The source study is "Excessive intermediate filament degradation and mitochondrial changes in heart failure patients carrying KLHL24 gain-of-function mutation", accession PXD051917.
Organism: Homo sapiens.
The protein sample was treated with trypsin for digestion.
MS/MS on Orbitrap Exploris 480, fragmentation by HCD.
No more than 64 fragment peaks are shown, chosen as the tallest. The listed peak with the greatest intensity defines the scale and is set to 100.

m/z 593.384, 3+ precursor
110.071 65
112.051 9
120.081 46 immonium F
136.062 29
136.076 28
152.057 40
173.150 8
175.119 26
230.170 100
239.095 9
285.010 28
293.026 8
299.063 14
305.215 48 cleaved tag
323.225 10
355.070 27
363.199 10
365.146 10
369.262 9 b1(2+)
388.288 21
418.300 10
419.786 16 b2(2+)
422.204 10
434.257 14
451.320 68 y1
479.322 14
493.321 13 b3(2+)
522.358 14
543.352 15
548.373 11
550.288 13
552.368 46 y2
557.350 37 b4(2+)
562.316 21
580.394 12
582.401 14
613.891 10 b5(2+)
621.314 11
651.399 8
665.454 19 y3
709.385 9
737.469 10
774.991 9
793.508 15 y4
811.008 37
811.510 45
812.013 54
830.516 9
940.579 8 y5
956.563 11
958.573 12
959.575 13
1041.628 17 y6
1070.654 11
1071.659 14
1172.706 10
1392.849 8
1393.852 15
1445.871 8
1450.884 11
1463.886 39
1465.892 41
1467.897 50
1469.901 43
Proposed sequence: [TMTpro]-K[TMTpro]TFQLTK[TMTpro] (probable); alternatively [TMTpro]-K[TMTpro]TFQITK[TMTpro] (outside chance)
These differ only by I and L, which have the same mass.
Elemental formula: C64[13C]21H143N13[15N]6O20
Explained intensity: 25%
Bonds covered: 6 of 6